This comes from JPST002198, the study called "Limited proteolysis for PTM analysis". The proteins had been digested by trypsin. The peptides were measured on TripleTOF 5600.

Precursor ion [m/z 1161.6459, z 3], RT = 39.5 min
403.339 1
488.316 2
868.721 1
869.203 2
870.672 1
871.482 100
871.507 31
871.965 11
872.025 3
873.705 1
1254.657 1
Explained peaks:
mz,ion
871.482,b16++
What it could be:
1. MVFPAMRTVALEGIKPISPLSMASLSRAWLPL, probability 0.60
Measured neutral mass: 3481.916 Da